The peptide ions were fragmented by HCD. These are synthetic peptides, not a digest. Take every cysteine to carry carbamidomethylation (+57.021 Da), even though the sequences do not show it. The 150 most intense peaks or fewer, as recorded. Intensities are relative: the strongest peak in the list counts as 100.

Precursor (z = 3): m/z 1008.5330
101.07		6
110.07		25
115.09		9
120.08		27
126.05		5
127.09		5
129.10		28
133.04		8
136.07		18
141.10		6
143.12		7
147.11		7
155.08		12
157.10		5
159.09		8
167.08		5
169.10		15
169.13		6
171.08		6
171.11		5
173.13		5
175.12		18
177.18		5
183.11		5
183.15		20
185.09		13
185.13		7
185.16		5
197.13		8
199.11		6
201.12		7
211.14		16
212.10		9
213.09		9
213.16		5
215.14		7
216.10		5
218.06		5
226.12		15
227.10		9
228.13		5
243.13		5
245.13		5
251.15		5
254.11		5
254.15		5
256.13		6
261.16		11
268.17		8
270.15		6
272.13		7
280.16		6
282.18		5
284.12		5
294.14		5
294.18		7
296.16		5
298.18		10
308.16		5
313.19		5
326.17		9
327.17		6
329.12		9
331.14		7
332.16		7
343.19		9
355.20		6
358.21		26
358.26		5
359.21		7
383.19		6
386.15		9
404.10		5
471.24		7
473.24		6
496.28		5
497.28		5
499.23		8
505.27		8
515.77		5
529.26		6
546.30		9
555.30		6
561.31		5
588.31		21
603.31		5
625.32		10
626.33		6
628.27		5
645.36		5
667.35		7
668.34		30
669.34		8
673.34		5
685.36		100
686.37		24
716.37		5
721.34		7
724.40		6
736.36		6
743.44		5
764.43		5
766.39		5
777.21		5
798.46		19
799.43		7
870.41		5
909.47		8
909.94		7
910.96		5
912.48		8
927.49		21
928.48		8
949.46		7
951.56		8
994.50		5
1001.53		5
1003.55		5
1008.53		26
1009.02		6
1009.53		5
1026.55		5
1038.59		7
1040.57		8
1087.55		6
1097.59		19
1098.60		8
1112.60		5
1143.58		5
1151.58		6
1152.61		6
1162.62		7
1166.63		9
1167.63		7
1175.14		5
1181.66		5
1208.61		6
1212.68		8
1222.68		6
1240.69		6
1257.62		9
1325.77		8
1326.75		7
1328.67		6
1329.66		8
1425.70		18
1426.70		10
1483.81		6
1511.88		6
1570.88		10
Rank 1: LPSLSRSPLSTTLGTSPACGLEIPPTSGAR
Assignment confidence: 99%
Molecular formula: C129H219N37O44S; Mass error: +0.5 ppm; Intensity explained: 38%; Bond coverage: 15 of 29
Ions assigned: 175.12 -> y1, 588.31 -> y6, 685.36 -> y7, 343.19 -> y7(2+), 798.46 -> y8, 927.49 -> y9, 1040.57 -> y10, 1097.59 -> y11, 1257.62 -> y12, 1328.67 -> y13, 1425.70 -> y14, 211.14 -> b2, 298.18 -> b3, 951.56 -> b9, 1038.59 -> b10, 1240.69 -> b12, 473.24 -> y5-H2O, 667.35 -> y7-H2O, 668.34 -> y7-NH3, 909.47 -> y9-H2O, 280.16 -> b3-H2O, 724.40 -> b7-NH3, 1222.68 -> b12-H2O, 183.15 -> a2, 1008.53 -> parent(3+), 216.10 -> internal SGA, 256.13 -> internal SPA, 296.16 -> internal PPT, 329.12 -> internal PAC, 331.14 -> internal CGL, 383.19 -> internal PPTS, 386.15 -> internal PACG, 499.23 -> internal PACGL, 133.04 -> imm. C(cam), 669.34 -> y7-NH3 isotope, 686.37 -> y7 isotope, 1426.70 -> y14 isotope